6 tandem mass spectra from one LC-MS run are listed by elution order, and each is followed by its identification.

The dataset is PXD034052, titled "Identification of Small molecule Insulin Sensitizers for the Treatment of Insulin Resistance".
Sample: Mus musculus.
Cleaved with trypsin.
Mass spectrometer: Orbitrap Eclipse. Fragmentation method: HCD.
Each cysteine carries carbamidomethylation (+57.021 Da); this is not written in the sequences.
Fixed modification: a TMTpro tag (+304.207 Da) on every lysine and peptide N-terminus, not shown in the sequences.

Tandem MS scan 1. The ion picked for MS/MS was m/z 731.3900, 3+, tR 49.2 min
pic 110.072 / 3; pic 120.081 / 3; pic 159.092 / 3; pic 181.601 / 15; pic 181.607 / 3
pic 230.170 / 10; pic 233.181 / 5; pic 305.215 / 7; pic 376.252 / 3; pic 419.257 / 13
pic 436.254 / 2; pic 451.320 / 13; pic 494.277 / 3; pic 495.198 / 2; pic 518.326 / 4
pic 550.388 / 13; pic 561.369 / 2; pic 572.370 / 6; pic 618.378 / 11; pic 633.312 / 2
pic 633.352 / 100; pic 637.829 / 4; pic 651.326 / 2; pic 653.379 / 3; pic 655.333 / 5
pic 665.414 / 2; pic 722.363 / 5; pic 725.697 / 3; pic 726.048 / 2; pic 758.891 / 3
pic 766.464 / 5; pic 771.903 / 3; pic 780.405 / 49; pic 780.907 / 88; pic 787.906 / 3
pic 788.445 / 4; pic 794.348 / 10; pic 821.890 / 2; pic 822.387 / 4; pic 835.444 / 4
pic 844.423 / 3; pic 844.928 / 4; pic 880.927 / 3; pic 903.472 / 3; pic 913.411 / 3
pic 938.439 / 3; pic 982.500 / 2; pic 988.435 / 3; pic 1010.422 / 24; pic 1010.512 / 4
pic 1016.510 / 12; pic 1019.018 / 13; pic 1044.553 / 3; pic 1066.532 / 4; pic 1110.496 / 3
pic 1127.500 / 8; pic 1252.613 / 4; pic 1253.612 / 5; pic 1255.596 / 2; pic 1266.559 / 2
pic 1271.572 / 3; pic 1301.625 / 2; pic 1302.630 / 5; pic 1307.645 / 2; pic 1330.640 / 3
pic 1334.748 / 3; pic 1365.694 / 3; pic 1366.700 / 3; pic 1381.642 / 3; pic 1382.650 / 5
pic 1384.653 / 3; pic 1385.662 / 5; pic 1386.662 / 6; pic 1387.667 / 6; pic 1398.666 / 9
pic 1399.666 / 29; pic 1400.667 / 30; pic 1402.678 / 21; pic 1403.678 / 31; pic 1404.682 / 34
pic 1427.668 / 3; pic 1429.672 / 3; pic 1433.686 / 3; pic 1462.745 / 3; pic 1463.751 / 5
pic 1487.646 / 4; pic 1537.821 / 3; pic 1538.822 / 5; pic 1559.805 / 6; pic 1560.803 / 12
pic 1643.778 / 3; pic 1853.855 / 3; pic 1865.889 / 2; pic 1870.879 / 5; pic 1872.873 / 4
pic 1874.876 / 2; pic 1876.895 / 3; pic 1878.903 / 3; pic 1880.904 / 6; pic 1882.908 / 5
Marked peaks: 451.32 [y1 +K], 550.39 [y2 +V], 665.41 [y3 +D], 766.46 [y4 +T], 903.47 [y5 +D(na)], 1066.53 [y6 +Y], 1252.61 [y7 +W], 1365.69 [y8 +I], 1462.75 [y9 +P], 1559.81 [y10 +P], 780.41 [y10++], 419.26 [b1 +N], 518.33 [b2 +V], 633.35 [b3 +D], 494.28 [internal PPIW], 794.35 [internal PPIWYD(na)], 159.09 [immonium W], 305.22 [whole tag], 780.91 [y10++ isotope], 1253.61 [y7 isotope], 1366.70 [y8 isotope], 1463.75 [y9 isotope]
Candidates:
* NVDPPIWYDTDVK + a sodium ion in place of a proton (+21.982 Da) (site open) (prob. 90%)
Neutral mass: 2191.148 Da

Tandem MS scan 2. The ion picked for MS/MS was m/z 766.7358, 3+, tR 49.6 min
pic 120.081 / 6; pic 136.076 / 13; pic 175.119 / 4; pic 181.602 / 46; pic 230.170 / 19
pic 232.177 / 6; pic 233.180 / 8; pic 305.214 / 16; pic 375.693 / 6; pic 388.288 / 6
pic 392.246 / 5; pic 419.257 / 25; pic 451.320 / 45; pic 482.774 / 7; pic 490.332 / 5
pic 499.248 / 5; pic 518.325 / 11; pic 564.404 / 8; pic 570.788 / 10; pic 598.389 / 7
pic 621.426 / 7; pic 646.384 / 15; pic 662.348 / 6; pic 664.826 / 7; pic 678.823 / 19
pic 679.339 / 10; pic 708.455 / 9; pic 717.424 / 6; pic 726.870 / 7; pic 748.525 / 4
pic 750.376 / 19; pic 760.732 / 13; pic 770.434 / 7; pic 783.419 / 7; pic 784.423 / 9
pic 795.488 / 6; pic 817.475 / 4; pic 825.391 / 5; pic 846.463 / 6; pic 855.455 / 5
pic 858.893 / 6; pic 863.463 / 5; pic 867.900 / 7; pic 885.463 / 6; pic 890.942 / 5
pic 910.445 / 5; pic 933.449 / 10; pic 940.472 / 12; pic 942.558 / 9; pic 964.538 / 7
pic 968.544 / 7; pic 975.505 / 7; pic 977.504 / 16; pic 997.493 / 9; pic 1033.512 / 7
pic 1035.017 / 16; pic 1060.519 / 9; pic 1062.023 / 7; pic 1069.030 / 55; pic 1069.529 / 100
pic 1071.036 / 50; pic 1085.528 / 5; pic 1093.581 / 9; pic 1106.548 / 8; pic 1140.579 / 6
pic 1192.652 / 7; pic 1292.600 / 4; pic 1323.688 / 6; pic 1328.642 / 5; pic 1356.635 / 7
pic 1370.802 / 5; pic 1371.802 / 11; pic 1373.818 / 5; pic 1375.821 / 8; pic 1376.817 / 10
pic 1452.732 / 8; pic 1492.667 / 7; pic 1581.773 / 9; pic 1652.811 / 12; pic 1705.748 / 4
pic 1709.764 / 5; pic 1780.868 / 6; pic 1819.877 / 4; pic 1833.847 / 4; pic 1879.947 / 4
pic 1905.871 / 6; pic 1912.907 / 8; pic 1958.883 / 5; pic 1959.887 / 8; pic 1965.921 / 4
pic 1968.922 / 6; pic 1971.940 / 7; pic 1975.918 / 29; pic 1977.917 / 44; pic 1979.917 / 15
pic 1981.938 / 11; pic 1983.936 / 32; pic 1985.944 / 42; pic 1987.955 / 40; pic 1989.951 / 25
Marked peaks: 451.32 [y1 +K], 564.40 [y2 +L], 621.43 [y3 +G], 708.46 [y4 +S], 795.49 [y5 +S], 942.56 [y6 +F], 1093.58 [y7 +E(na)], 1192.65 [y8 +V], 1323.69 [y9 +M], 662.35 [y9++], 1452.73 [y10 +E], 726.87 [y10++], 1581.77 [y11 +E], 1652.81 [y12 +A], 1780.87 [y13 +Q], 890.94 [y13++], 1879.95 [y14 +V], 940.47 [y14++], 419.26 [b1 +N], 518.33 [b2 +V], 646.38 [b3 +Q], 717.42 [b4 +A], 846.46 [b5 +E], 975.51 [b6 +E], 1106.55 [b7 +M], 1356.64 [b9 +VE(na)], 490.33 [a2], 1328.64 [a9], 760.73 [precursor-H2O+++], 120.08 [immonium F], 305.21 [whole tag]
Candidates:
* NVQAEEMVEFSSGLK plus a sodium ion in place of a proton (+21.982 Da), site not determined (prob. 90%)
Neutral mass: 2297.186 Da

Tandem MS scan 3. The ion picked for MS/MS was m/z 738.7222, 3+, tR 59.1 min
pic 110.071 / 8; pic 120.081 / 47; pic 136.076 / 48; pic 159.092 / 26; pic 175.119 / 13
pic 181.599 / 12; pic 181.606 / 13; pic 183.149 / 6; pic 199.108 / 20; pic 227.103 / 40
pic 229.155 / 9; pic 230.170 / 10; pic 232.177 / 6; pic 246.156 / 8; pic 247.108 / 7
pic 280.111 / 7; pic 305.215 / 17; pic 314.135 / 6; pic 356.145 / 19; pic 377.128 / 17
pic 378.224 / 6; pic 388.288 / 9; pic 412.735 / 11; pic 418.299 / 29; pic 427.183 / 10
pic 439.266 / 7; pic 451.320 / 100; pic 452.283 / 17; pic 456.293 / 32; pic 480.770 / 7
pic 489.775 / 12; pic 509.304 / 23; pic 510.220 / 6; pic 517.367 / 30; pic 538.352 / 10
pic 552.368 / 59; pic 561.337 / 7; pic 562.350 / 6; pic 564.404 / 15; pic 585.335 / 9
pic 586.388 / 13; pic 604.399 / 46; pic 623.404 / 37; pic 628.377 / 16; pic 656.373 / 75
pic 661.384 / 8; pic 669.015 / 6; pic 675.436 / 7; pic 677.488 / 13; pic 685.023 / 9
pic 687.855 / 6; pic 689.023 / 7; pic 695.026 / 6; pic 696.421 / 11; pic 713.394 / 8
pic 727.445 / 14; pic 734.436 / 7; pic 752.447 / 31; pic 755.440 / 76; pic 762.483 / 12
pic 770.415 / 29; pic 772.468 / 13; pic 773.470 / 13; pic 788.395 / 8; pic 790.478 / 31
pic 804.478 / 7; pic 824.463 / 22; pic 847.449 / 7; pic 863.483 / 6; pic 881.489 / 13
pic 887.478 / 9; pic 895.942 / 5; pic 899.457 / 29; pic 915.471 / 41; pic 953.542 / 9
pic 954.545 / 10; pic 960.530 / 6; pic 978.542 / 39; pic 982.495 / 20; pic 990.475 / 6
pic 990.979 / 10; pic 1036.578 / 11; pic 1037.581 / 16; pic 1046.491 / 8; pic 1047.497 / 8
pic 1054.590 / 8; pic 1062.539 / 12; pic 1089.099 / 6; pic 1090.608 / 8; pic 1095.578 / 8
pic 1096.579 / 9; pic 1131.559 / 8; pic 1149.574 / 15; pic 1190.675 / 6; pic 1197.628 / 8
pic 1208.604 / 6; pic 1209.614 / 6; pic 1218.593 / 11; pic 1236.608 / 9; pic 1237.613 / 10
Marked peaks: 451.32 [y1 +K], 552.37 [y2 +T], 623.40 [y3 +A], 752.45 [y4 +E], 881.49 [y5 +E], 978.54 [y6 +P], 489.78 [y6++], 452.28 [b1 +F], 509.30 [b2 +G], 656.37 [b3 +F], 755.44 [b4 +V], 915.47 [b5 +C], 1062.54 [b6 +F], 1149.57 [b7 +S], 1236.61 [b8 +S], 734.44 [y4-H2O], 863.48 [y5-H2O], 960.53 [y6-H2O], 480.77 [y6-H2O++], 1131.56 [b7-H2O], 1218.59 [b8-H2O], 628.38 [a3], 727.45 [a4], 887.48 [a5], 1208.60 [a8], 199.11 [internal PE-CO], 227.10 [internal PE], 314.14 [internal SPE], 356.15 [internal PEE], 427.18 [internal PEEA], 120.08 [immonium F], 305.22 [whole tag], 1209.61 [a8 isotope], 1237.61 [b8 isotope]
Candidates:
* FGFVCFSSPEEATK (prob. 99%)
Modified residues: only the fixed ones; Chemical formula: C89[13C]14H154N18[15N]4O29S; Neutral mass: 2213.145 Da; Termini: one end was not made by the enzyme

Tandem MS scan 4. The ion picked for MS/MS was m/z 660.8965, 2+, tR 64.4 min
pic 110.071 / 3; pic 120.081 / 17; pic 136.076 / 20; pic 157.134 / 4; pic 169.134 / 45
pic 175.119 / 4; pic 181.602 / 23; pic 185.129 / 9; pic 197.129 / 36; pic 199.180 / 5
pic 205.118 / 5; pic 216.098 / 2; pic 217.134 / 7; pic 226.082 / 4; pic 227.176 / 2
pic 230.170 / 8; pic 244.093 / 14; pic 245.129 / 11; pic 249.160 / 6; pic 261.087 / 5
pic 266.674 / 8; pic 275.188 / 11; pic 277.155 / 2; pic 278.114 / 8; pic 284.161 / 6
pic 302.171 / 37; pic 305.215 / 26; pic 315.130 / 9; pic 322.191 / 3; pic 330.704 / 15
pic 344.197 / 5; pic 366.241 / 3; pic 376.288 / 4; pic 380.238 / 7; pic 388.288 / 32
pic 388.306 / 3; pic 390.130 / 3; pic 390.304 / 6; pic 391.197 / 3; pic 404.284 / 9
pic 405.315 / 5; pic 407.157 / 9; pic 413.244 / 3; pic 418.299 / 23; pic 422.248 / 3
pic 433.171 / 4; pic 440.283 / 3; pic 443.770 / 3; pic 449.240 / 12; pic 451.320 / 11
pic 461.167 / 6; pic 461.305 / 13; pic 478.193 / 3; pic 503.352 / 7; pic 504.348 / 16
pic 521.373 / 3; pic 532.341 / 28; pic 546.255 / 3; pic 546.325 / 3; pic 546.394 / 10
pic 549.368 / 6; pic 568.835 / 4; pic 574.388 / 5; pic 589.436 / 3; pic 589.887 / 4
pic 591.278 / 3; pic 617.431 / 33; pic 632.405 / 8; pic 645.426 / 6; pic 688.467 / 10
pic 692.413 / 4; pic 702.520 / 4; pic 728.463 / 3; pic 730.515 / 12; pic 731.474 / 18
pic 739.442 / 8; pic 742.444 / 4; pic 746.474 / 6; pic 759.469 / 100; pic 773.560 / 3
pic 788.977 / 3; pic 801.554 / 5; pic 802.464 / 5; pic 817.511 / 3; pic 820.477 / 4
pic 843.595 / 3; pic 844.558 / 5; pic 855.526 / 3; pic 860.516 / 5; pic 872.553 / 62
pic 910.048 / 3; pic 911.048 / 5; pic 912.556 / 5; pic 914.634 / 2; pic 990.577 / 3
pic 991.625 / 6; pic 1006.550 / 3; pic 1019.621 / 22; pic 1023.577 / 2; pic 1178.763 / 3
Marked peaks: 205.12 [y2 +VS], 302.17 [y3 +P], 449.24 [y4 +F], 418.30 [b1 +L], 532.34 [b2 +N], 759.47 [b4 +QV], 872.55 [b5 +I], 1019.62 [b6 +F], 284.16 [y3-H2O], 742.44 [b4-NH3], 855.53 [b5-NH3], 390.30 [a1], 504.35 [a2], 632.41 [a3], 731.47 [a4], 844.56 [a5], 991.63 [a6], 344.20 [internal FPV], 120.08 [immonium F], 305.22 [whole tag]
Candidates:
* LNQVIFPVS (prob. 99%)
Modified residues: only the fixed ones; Chemical formula: C56[13C]7H102N12[15N]2O16; Neutral mass: 1319.778 Da; Termini: one end was not made by the enzyme

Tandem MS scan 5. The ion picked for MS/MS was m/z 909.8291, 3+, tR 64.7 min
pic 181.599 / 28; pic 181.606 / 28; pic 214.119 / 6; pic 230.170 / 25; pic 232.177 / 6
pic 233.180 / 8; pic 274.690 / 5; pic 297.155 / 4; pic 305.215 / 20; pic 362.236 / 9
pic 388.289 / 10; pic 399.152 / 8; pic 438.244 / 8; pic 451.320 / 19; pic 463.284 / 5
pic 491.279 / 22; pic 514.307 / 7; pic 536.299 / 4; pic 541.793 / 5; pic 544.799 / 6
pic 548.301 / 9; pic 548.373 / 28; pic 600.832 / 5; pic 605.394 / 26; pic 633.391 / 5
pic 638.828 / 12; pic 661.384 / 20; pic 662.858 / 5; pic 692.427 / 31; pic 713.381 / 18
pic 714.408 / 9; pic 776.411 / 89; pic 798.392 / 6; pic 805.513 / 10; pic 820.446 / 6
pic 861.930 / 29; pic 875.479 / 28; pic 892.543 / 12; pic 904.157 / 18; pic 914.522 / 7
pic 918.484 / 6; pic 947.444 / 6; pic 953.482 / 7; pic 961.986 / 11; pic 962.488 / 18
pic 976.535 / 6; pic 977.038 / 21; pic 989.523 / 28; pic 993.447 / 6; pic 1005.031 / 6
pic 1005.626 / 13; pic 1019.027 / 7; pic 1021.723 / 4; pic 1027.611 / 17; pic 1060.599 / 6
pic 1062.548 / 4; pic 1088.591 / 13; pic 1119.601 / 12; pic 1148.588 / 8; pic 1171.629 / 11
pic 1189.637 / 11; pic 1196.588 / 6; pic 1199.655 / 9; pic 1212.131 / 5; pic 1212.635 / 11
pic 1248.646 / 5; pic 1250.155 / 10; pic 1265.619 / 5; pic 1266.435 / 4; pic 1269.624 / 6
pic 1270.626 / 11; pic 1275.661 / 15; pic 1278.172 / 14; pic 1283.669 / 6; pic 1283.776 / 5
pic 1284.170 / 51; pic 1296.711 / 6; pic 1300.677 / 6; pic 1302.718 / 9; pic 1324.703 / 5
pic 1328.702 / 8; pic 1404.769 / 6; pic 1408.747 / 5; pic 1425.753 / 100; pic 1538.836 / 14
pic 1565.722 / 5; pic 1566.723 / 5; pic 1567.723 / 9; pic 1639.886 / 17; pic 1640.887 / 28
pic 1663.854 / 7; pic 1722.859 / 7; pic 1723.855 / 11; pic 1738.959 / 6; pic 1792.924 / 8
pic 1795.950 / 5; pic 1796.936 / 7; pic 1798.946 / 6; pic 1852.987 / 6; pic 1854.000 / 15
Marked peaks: 451.32 [y1 +K], 548.37 [y2 +P], 274.69 [y2++], 605.39 [y3 +G], 692.43 [y4 +S], 805.51 [y5 +I], 892.54 [y6 +S], 1005.63 [y7 +I], 1199.66 [y9 +GD(na)], 1328.70 [y10 +E], 1425.75 [y11 +P], 713.38 [y11++], 1538.84 [y12 +L], 1639.89 [y13 +T], 820.45 [y13++], 1738.96 [y14 +V], 1852.99 [y15 +N], 976.54 [y16++ +V], 362.24 [b1 +G], 491.28 [b2 +E], 548.30 [b3 +G], 661.38 [b4 +L], 776.41 [b5 +D], 875.48 [b6 +V], 989.52 [b7 +N], 1088.59 [b8 +V], 1189.64 [b9 +T], 1302.72 [b10 +L], 1722.86 [b14], 918.48 [y15-NH3++], 1171.63 [b9-H2O], 463.28 [a2], 633.39 [a4], 1060.60 [a8], 904.16 [precursor-NH3+++], 214.12 [internal VN], 305.22 [whole tag], 1640.89 [y13 isotope], 1723.86 [b14 isotope]
Candidates:
* GEGLDVNVTLPEGDISISGPK plus a sodium ion in place of a proton (+21.982 Da), site not determined (prob. 90%)
Neutral mass: 2726.465 Da

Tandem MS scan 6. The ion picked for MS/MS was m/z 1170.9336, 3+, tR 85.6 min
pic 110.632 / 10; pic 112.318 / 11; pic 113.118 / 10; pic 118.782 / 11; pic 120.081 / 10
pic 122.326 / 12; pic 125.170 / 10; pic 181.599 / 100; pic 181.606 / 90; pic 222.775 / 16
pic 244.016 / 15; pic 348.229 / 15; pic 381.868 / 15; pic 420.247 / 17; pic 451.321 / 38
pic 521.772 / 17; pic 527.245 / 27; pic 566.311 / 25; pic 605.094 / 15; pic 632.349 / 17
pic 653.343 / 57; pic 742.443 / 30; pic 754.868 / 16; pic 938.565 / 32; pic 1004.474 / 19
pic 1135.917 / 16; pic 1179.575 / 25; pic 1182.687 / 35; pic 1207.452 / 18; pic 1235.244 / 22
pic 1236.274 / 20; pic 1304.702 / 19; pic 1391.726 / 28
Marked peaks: 451.32 [y1 +K], 742.44 [y3 +YQ], 938.57 [y5 +PV], 1182.69 [y7 +PF], 566.31 [b3 +SSS], 653.34 [b4 +S], 1179.58 [b10], 1391.73 [b12 +LV], 527.25 [internal PGGSLD], 120.08 [immonium F]
Candidates:
* SSSSPGGSLDLVSALEDYEEPFPVYQK with an M+1 precursor (prob. 90%)
Modified residues: only the fixed ones; Chemical formula: C145[13C]14H243N31[15N]4O53; Neutral mass: 3509.779 Da (M+1 peak)